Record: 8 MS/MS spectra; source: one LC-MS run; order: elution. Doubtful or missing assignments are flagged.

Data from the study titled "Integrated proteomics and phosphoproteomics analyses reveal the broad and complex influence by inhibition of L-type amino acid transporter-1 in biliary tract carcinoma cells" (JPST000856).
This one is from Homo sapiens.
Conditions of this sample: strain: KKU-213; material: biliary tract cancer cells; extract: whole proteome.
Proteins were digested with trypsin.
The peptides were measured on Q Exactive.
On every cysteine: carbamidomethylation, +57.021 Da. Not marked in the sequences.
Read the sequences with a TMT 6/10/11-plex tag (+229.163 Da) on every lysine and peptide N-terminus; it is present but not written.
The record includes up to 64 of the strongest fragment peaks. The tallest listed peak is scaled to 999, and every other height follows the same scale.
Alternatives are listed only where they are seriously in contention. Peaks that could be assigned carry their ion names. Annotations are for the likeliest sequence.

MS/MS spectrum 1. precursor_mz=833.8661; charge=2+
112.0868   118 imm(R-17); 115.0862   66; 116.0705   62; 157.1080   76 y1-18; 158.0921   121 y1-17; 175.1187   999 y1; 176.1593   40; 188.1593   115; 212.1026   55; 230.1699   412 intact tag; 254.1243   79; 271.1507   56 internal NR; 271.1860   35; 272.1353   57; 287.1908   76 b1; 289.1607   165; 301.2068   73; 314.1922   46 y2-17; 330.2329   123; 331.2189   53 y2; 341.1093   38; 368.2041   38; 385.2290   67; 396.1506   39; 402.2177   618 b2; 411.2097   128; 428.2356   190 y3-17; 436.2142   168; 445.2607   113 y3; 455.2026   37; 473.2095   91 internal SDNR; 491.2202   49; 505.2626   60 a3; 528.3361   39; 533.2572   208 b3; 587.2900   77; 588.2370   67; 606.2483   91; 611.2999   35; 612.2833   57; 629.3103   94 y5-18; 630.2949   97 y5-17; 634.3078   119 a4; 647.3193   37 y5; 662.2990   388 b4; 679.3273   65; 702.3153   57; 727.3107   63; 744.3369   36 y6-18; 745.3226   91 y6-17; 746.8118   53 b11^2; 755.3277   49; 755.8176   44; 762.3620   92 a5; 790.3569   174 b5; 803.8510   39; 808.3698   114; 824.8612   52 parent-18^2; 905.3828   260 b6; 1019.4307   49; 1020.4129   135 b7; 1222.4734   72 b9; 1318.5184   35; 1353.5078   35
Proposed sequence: GDMEQN[+0.9840]DSDNRR
Confidence: firm
Precursor error: -2.4 ppm
Bond coverage: 10 of 11
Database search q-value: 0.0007

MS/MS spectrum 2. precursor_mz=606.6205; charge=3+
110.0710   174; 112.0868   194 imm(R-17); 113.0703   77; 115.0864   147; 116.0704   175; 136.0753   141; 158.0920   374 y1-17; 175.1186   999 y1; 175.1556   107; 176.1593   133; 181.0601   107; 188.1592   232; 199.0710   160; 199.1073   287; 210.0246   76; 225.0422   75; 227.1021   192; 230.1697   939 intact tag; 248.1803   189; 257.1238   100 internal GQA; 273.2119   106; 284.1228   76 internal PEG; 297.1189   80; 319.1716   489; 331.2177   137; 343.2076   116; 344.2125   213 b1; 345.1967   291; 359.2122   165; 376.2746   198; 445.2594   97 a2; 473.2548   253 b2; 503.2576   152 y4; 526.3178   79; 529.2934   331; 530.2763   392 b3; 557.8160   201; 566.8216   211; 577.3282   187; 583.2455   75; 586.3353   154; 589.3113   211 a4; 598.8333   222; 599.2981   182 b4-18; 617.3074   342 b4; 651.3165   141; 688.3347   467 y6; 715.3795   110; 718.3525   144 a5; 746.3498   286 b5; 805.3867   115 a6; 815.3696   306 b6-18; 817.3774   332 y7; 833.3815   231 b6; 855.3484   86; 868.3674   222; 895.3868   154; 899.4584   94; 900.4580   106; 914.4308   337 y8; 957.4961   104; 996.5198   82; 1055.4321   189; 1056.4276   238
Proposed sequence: NEGSESAPEGQAQQ[+0.9840]R
Confidence: fair
Could also be: NEGSESAPEGQAQ[+0.9840]QR, speculative
The fragments leave the site open.

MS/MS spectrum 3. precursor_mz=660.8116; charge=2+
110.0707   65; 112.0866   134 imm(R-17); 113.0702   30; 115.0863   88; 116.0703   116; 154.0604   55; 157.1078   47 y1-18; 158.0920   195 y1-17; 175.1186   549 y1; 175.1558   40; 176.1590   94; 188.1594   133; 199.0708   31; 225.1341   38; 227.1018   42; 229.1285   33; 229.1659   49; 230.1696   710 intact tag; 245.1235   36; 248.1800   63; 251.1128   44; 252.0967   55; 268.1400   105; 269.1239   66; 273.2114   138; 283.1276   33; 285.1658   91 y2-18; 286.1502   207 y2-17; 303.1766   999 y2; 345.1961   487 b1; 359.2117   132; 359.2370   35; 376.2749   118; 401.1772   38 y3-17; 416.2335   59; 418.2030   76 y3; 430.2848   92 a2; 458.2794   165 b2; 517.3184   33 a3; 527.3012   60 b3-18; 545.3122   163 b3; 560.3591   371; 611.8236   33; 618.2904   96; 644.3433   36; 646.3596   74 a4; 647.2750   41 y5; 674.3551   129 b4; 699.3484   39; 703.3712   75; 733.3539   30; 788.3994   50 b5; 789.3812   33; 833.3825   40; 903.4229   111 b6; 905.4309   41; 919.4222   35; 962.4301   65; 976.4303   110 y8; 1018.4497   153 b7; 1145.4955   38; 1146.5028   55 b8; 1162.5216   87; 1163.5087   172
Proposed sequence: DLSENN[+0.9840]DQR
Confidence: fair
Could also be: DLSEN[+0.9840]NDQR, speculative
The fragments leave the site open.

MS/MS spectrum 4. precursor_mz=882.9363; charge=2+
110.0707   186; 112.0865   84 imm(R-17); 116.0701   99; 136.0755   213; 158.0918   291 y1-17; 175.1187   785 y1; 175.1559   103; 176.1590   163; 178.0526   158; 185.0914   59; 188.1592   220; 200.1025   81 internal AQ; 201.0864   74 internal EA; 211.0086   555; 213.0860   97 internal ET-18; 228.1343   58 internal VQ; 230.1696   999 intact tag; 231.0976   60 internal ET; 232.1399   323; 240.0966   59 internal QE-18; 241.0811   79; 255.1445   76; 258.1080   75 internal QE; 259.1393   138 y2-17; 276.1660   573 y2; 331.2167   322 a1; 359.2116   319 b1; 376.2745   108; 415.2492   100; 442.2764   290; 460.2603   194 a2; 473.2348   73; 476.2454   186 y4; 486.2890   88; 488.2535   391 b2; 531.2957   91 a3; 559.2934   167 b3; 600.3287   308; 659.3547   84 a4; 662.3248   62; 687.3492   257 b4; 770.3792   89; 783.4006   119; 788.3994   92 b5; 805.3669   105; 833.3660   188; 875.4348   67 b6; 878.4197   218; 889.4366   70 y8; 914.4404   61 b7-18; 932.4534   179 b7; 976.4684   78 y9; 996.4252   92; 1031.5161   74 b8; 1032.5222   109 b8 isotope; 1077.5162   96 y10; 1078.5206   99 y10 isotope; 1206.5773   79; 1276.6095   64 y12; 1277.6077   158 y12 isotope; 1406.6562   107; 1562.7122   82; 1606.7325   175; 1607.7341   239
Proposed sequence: EEAQTSGVQEAETR picked at isotope +1
Confidence: firm
Bond coverage: 11 of 13
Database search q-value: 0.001

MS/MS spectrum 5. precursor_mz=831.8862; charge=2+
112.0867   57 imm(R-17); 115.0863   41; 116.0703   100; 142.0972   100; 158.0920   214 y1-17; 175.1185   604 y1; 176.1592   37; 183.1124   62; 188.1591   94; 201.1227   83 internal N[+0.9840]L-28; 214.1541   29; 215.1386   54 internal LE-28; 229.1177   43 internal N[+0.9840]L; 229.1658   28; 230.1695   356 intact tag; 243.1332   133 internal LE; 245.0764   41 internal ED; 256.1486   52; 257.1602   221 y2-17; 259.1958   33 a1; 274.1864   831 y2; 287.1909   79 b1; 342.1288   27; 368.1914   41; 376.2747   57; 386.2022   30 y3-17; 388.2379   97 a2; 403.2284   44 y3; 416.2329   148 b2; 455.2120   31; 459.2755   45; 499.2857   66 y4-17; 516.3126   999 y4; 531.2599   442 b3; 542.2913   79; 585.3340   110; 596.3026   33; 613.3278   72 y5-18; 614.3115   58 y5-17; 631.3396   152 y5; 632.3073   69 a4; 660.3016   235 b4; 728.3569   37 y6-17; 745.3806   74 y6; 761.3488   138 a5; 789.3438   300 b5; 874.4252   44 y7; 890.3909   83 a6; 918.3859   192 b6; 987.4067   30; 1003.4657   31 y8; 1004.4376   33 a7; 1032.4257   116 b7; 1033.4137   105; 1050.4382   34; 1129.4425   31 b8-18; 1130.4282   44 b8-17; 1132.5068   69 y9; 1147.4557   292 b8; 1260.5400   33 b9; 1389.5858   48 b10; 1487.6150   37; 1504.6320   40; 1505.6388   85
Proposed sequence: GEDEEENN[+0.9840]LEVR
Confidence: firm
Precursor error: -0.3 ppm
Bond coverage: 11 of 11
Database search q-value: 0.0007

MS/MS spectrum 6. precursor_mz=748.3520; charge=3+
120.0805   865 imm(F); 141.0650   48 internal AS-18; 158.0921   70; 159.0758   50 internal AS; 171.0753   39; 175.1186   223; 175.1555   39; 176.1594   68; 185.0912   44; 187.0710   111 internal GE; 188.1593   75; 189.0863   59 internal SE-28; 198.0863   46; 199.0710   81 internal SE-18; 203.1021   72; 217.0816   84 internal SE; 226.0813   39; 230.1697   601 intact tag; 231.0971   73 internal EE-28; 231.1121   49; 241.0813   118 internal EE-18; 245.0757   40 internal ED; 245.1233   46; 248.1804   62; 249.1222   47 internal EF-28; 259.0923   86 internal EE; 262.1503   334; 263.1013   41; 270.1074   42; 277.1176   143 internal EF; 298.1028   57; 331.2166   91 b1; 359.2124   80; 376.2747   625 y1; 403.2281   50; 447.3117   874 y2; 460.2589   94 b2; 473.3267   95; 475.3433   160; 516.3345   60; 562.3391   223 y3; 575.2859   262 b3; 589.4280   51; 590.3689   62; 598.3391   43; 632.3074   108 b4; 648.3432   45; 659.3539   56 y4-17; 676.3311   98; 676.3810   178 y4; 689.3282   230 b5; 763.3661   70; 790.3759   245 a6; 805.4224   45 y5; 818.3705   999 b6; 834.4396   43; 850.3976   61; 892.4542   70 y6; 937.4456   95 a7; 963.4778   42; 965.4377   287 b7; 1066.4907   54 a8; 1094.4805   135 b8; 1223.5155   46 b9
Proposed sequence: TEDGGEFEEGASENN[+0.9840]AK
Confidence: firm
Precursor error: +2.8 ppm
Bond coverage: 15 of 16
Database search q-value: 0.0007

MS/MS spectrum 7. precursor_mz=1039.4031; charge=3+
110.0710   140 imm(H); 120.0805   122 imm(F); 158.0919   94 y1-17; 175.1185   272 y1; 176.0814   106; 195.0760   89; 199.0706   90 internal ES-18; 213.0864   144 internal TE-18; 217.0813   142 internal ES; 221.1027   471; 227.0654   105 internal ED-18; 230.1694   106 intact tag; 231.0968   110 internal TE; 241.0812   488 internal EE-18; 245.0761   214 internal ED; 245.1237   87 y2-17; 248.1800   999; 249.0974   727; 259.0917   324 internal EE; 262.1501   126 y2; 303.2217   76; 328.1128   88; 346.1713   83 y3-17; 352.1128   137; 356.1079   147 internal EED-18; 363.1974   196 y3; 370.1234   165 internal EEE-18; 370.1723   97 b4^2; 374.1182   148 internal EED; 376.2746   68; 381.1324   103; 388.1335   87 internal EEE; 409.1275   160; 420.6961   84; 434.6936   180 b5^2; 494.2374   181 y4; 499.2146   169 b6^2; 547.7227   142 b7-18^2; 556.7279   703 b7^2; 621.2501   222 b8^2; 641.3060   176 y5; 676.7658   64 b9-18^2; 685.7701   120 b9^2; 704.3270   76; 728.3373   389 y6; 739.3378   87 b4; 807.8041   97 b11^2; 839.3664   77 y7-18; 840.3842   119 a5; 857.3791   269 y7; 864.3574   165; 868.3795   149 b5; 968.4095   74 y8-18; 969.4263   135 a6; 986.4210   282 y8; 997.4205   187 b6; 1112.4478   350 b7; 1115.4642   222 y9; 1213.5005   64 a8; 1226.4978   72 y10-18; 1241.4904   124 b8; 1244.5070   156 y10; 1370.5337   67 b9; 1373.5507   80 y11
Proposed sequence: Q[-17.0265]HCTEEDEEEDEEEEEESFMTSR
Confidence: fair

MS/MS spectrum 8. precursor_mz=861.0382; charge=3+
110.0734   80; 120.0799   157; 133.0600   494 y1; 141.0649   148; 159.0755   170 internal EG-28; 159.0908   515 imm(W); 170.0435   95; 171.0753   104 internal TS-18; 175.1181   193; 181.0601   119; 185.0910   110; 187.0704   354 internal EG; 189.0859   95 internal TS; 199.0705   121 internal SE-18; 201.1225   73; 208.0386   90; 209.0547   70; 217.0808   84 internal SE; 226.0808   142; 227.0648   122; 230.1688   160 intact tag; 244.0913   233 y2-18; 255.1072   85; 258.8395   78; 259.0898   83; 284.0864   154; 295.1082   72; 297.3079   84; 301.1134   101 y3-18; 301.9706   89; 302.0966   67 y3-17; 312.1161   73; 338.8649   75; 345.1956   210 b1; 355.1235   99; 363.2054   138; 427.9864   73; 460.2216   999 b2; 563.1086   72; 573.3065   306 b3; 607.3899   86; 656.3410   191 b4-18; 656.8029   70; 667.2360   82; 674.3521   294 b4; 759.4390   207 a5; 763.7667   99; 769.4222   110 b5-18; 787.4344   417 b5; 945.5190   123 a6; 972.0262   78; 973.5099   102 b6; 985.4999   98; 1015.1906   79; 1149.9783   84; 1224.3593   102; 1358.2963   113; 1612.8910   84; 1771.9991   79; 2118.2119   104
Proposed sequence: DN[+0.9840]LTLWTSENQGDEGDAGEGEN
Confidence: good
Precursor error: -0.4 ppm
Bond coverage: 7 of 21
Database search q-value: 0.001